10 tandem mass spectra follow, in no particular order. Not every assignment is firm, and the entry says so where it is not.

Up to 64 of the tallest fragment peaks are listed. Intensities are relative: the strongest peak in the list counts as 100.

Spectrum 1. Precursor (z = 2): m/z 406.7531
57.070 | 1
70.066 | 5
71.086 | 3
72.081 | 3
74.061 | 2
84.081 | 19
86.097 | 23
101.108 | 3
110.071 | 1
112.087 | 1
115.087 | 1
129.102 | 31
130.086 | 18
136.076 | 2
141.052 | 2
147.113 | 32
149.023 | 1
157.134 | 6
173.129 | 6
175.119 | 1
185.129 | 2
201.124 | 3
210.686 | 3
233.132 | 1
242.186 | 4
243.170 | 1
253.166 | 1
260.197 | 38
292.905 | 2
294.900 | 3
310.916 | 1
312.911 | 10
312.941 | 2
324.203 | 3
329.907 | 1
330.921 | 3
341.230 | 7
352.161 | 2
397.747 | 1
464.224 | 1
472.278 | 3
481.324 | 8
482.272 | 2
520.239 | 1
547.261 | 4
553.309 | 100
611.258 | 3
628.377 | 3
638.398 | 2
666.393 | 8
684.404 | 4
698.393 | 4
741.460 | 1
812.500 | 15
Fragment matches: {"immonium P": 70.066, "immonium K-NH3": 84.081, "immonium L/I": 86.097, "immonium K": 101.108, "immonium R-NH3": 112.087, "y1-H2O": 129.102, "y1-NH3": 130.086, "y1": 147.113, "a2": 157.134, "b2": 185.129, "y2-H2O": 242.186, "y2-NH3": 243.170, "y2": 260.197, "b3-NH3": 324.203, "b3": 341.230, "precursor-H2O²⁺": 397.747, "y4": 472.278, "internal LRPD": 482.272, "b5": 553.309, "y5": 628.377, "a6": 638.398, "b6": 666.393, "y6": 741.460, "precursor": 812.500}
Peptide matches:
1) ALRPDLK (99%)
Mass error: +0.1 ppm | Bond coverage: 5 of 6 | Protein match: Argininosuccinate synthase (argG, A0A060HL48)

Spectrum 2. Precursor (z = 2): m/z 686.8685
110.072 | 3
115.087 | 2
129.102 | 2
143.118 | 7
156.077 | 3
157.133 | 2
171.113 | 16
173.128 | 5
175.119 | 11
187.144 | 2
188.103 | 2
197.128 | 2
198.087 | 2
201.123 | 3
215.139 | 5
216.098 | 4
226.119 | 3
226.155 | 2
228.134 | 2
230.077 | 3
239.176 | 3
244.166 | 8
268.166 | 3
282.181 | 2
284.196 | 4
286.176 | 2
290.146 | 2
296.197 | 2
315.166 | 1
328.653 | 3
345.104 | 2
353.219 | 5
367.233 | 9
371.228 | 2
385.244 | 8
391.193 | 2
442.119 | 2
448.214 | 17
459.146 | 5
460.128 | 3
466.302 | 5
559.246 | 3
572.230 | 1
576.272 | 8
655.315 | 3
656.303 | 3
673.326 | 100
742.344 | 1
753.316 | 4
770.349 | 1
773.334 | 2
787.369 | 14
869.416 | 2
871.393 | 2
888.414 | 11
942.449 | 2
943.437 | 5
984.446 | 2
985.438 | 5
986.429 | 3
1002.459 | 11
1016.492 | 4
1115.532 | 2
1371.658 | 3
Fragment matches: {"immonium H": 110.072, "y1-H2O": 129.102, "y2-H2O": 226.155, "y2": 244.166, "b7": 770.349, "b8": 869.416, "b9": 1016.492}
Peptide matches:
1) TGMLHTEVFIPK (90%)
Mass error: +0.3 ppm | Bond coverage: 4 of 11 | Protein match: Uncharacterized protein (NVIE_028080, A0A060HKP0)

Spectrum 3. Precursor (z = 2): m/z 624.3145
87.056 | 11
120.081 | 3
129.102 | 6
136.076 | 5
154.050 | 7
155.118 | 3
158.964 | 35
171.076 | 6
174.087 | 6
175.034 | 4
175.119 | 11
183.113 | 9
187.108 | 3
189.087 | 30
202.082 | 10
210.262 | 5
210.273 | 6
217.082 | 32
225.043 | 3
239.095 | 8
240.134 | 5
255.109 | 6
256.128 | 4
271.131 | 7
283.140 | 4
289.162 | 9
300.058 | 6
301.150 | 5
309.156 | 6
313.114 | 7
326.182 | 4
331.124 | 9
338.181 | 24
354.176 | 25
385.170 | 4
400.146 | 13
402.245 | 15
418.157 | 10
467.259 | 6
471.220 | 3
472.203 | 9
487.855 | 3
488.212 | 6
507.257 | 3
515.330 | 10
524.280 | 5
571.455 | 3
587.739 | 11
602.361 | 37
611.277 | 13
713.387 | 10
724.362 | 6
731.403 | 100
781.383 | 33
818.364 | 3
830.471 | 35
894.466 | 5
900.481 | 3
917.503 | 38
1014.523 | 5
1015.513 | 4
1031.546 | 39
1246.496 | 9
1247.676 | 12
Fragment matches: {"immonium N": 87.056, "internal NS-CO": 174.087, "y1": 175.119, "internal SV": 187.108, "a2": 189.087, "internal NS": 202.082, "b2": 217.082, "internal NSV-H2O": 283.140, "y2": 289.162, "internal NSV": 301.150, "b3-H2O": 313.114, "b3": 331.124, "b4-H2O": 400.146, "y3": 402.245, "b4": 418.157, "y4": 515.330, "y5": 602.361, "y6-H2O": 713.387, "y6": 731.403, "y7": 830.471, "y8-NH3": 900.481, "y8": 917.503, "y9-NH3": 1014.523, "y9": 1031.546}
Peptide matches:
1) SENSVESLLNR (99%)
Mass error: -0.7 ppm | Bond coverage: 9 of 10 | Protein match: Protein translocase subunit SecY (secY, A0A060HJD1)

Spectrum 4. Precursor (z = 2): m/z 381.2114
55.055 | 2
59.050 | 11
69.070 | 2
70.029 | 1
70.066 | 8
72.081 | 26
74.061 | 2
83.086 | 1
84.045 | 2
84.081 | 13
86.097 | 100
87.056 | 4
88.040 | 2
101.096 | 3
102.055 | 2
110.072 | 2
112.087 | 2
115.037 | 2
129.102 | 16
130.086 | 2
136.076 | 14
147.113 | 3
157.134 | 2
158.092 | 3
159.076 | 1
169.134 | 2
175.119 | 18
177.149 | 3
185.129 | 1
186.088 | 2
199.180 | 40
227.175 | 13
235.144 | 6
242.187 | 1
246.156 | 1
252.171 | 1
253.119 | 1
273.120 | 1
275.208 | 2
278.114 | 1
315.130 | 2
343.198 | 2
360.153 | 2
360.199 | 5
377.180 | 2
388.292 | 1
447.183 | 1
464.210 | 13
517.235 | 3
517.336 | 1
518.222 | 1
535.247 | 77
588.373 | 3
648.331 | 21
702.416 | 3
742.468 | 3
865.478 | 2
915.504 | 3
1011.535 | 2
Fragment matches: {"immonium L/I": 86.097, "immonium D": 88.040, "immonium R-NH3": 112.087, "internal LA-CO": 157.134, "y1-NH3": 158.092, "internal AS": 159.076, "y1": 175.119, "internal LA": 185.129, "a2": 199.180, "b2": 227.175, "y2-NH3": 273.120, "y3-NH3": 360.153, "y3": 377.180, "y4-NH3": 447.183, "y4": 464.210, "y5-H2O": 517.235, "y5-NH3": 518.222, "y5": 535.247, "y6": 648.331}
Peptide matches:
1) ILASSDR (99%)
Mass error: +0.4 ppm | Bond coverage: 5 of 6 | Protein match: Exo-alpha-sialidase (NVIE_022460, A0A060HTT7)

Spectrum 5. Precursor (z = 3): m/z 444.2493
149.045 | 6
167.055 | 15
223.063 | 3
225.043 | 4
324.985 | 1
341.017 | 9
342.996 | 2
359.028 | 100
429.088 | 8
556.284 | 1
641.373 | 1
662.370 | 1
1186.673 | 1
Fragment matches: {"b6": 556.284, "y6": 662.370, "y11": 1186.673}
Peptide matches:
1) GSSRPALSEVSLK (90%)
Mass error: +0.6 ppm | Bond coverage: 3 of 12 | Protein match: ABC efflux transporter, ATP-binding protein (NVIE_006460, A0A060HHQ7)

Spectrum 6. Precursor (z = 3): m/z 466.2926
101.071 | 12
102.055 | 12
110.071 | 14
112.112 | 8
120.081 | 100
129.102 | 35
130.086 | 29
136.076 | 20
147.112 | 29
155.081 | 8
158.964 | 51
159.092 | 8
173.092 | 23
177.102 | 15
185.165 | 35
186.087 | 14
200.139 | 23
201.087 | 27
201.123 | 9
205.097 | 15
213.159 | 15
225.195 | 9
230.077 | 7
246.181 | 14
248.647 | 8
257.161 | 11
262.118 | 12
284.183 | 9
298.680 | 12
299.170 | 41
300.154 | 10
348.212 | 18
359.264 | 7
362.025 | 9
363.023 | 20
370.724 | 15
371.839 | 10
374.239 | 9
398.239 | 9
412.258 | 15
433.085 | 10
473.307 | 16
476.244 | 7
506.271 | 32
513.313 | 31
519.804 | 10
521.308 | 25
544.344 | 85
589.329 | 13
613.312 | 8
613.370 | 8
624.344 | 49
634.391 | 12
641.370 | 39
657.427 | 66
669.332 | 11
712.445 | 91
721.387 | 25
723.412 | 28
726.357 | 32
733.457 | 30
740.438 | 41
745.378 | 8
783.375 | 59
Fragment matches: {"immonium Q": 101.071, "y1-H2O": 129.102, "y1-NH3": 130.086, "y1": 147.112, "y2": 246.181, "b4-NH3²⁺": 248.647, "b4²⁺": 257.161, "internal IAN": 299.170, "y3": 359.264, "b6²⁺": 370.724, "internal VIAN": 398.239, "y4": 473.307, "b4": 513.313, "b9²⁺": 519.804, "y5": 544.344, "b5-NH3": 624.344, "b5": 641.370, "y6": 657.427, "a6": 712.445, "b6-NH3": 723.412, "b6": 740.438}
Peptide matches:
1) KRIDQVIANLVK (99%)
Mass error: -0.2 ppm | Bond coverage: 8 of 11 | Protein match: histidine kinase (NVIE_001570, A0A060HME2)

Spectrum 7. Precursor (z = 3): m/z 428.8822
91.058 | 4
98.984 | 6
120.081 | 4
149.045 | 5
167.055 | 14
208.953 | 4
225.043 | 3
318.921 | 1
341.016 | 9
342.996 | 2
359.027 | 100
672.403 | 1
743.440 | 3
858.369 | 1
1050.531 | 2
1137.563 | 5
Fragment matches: {"immonium F": 120.081, "y8": 1050.531, "y9": 1137.563}
Peptide matches:
1) FSLNRDEFTR (60%)
2) another sequence or form (40%)

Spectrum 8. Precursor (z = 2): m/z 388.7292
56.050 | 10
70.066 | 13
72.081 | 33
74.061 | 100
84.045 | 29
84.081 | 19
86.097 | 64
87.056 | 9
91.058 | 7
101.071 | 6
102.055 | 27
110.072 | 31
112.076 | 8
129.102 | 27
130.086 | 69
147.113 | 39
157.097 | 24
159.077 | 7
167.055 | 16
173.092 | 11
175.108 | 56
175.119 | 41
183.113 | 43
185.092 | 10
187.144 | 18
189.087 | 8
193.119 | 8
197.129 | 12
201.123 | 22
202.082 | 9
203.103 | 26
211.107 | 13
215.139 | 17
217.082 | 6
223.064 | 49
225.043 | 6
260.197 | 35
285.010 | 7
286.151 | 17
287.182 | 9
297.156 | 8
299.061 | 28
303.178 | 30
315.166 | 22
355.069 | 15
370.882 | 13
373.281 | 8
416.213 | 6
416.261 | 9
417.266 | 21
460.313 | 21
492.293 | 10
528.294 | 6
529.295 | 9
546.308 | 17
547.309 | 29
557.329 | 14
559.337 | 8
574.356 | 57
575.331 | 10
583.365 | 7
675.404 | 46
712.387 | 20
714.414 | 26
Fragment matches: {"a1": 74.061, "immonium K-NH3": 84.081, "immonium L/I": 86.097, "immonium N": 87.056, "y1-H2O": 129.102, "y1-NH3": 130.086, "y1": 147.113, "a2": 175.108, "b2-H2O": 185.092, "b2": 203.103, "y2": 260.197, "internal NSI-H2O": 297.156, "internal NSI": 315.166, "y3": 373.281, "internal TNSI": 416.213, "y4": 460.313, "y5-NH3": 557.329, "y5": 574.356, "y6": 675.404}
Peptide matches:
1) TTNSILK (99%)
Mass error: -0.2 ppm | Bond coverage: 6 of 6 | Protein match: SpaA-like prealbumin fold domain-containing protein (NVIE_030270, A0A060HLB2)

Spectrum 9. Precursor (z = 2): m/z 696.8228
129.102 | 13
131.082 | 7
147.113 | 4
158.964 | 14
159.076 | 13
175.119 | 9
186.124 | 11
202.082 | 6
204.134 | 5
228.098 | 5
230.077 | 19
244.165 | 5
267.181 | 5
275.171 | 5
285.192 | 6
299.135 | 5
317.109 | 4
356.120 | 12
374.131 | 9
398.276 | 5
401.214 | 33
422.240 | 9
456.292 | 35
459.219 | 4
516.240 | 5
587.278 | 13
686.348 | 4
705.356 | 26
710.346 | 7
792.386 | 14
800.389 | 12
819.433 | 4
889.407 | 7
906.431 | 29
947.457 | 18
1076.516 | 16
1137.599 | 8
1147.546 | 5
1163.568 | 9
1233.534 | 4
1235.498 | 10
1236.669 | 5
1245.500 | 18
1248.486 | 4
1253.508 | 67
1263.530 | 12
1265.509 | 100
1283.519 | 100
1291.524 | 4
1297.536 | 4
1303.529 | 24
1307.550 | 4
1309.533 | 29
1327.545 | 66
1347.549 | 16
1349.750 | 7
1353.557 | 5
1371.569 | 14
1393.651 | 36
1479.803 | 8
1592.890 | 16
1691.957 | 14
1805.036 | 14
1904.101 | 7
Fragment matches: {"y1-H2O": 129.102, "y1": 147.113, "y2-H2O": 186.124, "a2": 202.082, "y2": 204.134, "b2": 230.077, "y3": 275.171, "b3": 317.109, "b4-H2O": 356.120, "b4": 374.131, "y4": 422.240, "y7": 705.356, "y8": 792.386, "y9-NH3": 889.407, "y9": 906.431, "y12": 1163.568}
Peptide matches:
1) NDSGINSPADFAGK (99%)
Mass error: -0.5 ppm | Bond coverage: 10 of 13 | Protein match: ABC uptake transporter, substrate-binding protein (NVIE_024150, A0A060HND3)

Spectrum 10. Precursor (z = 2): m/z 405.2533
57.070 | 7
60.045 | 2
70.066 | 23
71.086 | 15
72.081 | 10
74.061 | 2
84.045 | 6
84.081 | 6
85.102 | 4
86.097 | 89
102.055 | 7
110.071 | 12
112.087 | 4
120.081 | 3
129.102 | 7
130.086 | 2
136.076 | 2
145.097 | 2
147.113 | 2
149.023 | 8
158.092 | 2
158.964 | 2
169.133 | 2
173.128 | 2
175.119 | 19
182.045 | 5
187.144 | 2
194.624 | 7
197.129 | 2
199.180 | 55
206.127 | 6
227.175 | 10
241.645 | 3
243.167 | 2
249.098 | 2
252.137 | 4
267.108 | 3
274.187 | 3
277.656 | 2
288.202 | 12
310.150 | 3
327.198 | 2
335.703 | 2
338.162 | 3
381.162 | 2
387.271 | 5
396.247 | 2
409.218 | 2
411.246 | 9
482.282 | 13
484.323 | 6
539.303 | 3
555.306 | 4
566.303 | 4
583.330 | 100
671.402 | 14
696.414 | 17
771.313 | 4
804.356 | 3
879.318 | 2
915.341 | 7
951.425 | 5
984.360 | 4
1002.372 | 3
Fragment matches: {"immonium V": 72.081, "immonium T": 74.061, "immonium L/I": 86.097, "immonium H": 110.071, "immonium R-NH3": 112.087, "y1-NH3": 158.092, "y1": 175.119, "a2": 199.180, "b2": 227.175, "y4²⁺": 241.645, "y2": 274.187, "internal TAH": 310.150, "precursor-H2O²⁺": 396.247, "internal TAHV": 409.218, "y3": 411.246, "y4": 482.282, "y5-NH3": 566.303, "y5": 583.330, "y6": 696.414}
Peptide matches:
1) LITAHVR (99%)
Mass error: +0.2 ppm | Bond coverage: 6 of 6 | Protein match: Putative Zinc/iron permease (NVIE_000590, A0A060HM32)

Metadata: Species sampled: Nitrososphaera viennensis EN76. The study characterises the membrane protein complexes of the ammonia-oxidizing archaeon Nitrososphaera viennensis to determine the subunit composition of the ammonia monooxygenase (AMO) complex. Membrane proteins from bioreactor-grown cells were separated by blue native PAGE, and gel bands were analysed by proteomics. The main AMO band was further resolved by SDS-Tricine-PAGE, and an AmoC band was digested with trypsin, chymotrypsin or GluC to distinguish AmoC homologs. Protease for the digest: trypsin. Instrument | Q Exactive HF. Peaks come from MaxQuant's processed lists, in which most multiply charged fragments are given as 1+.